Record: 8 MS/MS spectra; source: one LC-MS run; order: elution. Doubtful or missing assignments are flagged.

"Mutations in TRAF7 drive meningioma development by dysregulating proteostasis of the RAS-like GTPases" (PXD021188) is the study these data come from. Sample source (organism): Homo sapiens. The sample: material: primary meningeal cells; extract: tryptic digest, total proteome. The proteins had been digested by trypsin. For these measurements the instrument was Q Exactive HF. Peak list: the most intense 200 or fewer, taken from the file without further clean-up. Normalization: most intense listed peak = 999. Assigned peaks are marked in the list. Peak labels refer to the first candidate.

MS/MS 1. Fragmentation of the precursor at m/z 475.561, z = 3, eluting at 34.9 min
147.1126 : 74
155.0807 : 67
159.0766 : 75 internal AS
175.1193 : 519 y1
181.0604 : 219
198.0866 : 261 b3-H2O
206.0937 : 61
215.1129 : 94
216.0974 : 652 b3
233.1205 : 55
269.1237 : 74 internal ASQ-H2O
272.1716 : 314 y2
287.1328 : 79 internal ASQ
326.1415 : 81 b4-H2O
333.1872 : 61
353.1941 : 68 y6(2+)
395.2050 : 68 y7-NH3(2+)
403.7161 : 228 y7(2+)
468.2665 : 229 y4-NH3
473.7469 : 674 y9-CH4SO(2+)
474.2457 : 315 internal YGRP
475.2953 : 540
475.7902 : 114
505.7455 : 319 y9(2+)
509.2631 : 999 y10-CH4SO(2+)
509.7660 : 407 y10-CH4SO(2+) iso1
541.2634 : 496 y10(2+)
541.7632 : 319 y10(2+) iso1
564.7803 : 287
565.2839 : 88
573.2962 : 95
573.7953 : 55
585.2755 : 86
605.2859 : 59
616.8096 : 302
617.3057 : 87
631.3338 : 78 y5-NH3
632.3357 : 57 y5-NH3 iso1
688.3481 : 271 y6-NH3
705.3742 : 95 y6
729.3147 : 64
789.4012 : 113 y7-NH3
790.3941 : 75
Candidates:
1. GASQAGM[+15.9949]TGYGRPR, probability 0.99

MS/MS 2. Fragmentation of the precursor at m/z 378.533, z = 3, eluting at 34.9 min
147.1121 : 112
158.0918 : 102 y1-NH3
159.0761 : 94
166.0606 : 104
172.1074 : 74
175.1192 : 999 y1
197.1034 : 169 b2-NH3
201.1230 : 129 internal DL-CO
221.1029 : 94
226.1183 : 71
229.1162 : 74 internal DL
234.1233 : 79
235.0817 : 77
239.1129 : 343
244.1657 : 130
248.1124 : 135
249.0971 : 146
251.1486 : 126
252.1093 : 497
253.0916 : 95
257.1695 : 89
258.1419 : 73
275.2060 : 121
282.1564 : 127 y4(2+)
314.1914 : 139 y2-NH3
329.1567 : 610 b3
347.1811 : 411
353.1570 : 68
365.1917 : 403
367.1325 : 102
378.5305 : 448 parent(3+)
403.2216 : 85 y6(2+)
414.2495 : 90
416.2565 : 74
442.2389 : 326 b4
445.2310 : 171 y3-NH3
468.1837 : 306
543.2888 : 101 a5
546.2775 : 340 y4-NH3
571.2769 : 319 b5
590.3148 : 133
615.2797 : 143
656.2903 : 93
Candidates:
1. GRDLETMRR, probability 0.98

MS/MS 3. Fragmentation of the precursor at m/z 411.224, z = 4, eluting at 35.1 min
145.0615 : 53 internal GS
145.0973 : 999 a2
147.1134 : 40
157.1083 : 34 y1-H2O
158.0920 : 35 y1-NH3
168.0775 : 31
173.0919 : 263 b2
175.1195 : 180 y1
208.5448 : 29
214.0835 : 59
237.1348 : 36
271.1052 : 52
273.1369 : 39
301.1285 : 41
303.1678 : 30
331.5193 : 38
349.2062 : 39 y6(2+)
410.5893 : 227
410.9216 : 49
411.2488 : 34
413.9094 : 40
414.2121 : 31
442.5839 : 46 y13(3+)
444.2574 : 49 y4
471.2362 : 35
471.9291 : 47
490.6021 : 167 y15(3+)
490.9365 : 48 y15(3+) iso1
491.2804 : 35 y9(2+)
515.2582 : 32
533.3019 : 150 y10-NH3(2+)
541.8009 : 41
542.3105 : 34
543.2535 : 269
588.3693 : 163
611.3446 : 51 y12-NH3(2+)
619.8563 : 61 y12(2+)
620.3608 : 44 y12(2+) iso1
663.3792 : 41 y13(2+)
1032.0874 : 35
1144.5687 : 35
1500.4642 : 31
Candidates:
1. TAGSSGVTAGRPRPTAR, probability 0.90

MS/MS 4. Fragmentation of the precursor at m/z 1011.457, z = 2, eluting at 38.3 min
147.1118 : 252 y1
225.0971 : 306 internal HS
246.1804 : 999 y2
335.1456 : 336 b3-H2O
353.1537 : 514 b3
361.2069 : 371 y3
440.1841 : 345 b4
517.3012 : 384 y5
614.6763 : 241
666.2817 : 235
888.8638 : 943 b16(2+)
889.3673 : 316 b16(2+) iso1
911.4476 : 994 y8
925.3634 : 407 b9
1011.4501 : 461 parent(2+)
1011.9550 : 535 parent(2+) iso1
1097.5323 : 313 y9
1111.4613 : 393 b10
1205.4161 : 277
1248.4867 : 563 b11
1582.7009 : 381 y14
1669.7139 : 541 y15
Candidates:
1. SQHSSSSSHWHQEGVDVK, probability 0.90

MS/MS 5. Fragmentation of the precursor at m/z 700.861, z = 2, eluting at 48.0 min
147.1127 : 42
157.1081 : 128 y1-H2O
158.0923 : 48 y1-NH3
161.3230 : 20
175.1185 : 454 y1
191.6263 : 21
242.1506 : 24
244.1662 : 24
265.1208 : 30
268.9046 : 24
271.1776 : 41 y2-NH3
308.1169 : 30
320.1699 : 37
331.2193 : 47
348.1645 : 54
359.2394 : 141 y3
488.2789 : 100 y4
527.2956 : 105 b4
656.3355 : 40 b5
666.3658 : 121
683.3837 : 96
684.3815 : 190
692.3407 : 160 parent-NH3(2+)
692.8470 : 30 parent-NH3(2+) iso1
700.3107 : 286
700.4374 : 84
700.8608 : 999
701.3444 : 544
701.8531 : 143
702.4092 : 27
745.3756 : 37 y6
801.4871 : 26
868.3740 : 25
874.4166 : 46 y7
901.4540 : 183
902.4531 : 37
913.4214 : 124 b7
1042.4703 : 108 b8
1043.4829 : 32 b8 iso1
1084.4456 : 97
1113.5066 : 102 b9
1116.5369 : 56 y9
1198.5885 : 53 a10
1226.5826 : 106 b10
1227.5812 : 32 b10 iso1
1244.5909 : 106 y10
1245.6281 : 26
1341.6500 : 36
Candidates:
1. RQLEEQEEALR, probability 0.99

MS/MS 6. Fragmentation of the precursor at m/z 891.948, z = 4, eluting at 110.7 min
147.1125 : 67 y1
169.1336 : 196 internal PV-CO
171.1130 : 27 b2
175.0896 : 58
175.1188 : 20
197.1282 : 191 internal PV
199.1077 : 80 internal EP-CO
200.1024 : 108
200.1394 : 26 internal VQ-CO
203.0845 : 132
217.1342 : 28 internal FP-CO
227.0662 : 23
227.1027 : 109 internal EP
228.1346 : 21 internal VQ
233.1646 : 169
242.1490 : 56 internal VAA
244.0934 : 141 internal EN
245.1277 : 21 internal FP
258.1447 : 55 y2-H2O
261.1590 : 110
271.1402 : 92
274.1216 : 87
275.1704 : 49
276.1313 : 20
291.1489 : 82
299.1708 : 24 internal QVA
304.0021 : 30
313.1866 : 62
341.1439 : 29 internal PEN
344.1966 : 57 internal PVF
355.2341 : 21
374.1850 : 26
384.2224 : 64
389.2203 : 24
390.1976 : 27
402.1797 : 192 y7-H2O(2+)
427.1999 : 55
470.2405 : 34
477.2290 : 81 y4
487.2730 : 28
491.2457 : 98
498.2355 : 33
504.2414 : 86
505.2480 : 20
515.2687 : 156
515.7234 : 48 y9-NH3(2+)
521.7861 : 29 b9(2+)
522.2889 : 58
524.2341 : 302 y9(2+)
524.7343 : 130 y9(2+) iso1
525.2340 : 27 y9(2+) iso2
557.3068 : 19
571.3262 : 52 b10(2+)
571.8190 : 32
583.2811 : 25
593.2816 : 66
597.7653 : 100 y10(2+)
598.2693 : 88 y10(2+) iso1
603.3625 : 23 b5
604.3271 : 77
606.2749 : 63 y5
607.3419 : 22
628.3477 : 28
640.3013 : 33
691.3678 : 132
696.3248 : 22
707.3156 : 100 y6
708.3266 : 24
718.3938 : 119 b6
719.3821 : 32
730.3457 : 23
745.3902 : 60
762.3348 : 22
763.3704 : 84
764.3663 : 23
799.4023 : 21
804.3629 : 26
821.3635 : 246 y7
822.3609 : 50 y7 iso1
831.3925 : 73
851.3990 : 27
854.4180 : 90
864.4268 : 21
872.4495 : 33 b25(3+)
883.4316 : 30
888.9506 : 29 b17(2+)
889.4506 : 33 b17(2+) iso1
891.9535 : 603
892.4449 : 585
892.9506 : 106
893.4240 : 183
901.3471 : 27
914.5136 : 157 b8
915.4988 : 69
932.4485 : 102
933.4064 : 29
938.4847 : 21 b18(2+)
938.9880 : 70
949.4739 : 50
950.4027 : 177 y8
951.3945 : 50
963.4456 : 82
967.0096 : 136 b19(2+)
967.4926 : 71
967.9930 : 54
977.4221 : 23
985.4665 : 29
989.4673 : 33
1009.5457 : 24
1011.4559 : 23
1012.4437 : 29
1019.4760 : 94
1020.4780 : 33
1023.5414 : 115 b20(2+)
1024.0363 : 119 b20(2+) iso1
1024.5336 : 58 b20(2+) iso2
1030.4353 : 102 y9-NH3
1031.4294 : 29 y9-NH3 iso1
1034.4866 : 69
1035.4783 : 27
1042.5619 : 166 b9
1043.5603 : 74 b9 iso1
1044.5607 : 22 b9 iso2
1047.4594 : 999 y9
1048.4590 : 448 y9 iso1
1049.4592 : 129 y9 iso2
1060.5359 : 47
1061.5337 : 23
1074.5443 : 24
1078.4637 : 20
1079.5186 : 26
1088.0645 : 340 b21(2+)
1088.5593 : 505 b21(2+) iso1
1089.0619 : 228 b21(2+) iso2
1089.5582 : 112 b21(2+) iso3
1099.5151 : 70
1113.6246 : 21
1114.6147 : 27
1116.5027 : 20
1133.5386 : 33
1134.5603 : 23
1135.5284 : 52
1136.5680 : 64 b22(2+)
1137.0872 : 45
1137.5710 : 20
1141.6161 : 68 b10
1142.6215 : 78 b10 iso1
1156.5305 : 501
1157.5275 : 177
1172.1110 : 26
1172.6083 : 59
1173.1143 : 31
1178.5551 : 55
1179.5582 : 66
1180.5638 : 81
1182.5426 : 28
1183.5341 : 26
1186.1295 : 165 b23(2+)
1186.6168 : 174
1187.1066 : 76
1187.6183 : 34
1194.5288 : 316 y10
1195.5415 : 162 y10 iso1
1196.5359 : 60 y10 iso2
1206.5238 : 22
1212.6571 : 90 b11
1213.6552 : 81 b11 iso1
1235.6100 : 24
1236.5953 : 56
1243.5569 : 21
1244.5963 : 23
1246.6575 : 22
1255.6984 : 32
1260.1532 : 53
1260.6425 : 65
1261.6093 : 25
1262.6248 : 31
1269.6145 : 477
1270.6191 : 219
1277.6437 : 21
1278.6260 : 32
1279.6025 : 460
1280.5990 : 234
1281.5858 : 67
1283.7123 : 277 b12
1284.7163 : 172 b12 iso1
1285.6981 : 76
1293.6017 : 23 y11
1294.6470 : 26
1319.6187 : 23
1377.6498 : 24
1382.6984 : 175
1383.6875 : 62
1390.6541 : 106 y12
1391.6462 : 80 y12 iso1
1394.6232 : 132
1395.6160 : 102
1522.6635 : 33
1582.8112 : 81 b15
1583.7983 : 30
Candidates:
1. GIYLRDPVQVAAPSDHGVGIEPVFPENTENSEK, probability 0.99

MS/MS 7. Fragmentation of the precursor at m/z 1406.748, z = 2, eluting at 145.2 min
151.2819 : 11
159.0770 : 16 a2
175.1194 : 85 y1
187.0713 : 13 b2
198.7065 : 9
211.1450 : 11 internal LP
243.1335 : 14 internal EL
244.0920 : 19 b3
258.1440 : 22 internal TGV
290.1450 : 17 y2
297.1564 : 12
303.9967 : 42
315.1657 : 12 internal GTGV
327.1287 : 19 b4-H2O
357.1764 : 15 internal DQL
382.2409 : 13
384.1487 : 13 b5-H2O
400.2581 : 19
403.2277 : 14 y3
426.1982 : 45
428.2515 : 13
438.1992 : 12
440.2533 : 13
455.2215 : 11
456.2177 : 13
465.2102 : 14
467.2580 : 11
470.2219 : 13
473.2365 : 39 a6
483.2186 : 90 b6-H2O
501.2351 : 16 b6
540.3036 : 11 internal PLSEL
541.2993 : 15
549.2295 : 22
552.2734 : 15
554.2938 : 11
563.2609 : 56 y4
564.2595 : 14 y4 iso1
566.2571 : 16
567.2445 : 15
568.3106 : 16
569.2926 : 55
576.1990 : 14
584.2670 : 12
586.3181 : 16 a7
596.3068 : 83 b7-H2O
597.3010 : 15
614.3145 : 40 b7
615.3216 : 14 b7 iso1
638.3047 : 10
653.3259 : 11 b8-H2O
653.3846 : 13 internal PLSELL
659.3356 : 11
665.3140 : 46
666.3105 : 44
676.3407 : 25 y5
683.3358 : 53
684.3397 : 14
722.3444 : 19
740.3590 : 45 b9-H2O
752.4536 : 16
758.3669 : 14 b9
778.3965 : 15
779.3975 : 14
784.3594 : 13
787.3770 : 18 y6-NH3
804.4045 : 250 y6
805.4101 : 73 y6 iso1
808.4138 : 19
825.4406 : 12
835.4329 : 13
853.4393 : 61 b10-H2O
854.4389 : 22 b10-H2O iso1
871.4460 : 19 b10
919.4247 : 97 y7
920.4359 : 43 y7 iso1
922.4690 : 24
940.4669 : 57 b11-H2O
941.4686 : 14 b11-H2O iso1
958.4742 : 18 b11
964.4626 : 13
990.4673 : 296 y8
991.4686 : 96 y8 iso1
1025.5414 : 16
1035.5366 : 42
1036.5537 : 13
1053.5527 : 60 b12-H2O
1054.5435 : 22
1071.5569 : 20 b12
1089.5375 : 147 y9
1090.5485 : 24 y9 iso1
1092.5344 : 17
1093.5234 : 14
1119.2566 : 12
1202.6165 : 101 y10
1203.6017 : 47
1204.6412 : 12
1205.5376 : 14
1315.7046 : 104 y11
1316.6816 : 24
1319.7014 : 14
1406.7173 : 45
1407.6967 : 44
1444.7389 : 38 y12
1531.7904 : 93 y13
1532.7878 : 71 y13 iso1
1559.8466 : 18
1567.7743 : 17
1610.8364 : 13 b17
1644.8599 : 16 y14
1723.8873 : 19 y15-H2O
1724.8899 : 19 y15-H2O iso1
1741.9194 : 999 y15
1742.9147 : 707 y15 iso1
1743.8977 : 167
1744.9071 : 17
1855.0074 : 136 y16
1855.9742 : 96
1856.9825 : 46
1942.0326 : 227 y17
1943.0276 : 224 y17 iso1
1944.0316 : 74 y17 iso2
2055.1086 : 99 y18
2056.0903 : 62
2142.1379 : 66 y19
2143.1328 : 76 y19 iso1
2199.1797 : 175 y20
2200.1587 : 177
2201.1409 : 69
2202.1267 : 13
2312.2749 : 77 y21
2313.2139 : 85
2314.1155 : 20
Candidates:
1. GEGTGVLGSLSLPLSELLVADQLC[+57.0215]LDR, probability 0.99

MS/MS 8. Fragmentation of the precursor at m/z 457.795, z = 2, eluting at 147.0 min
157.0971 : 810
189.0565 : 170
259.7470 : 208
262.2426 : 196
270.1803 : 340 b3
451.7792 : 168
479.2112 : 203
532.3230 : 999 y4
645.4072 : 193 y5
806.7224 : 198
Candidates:
1. VAVLIPFR, probability 0.45
2. VAVIIPFR, probability 0.45
Leucine and isoleucine cannot be told apart here.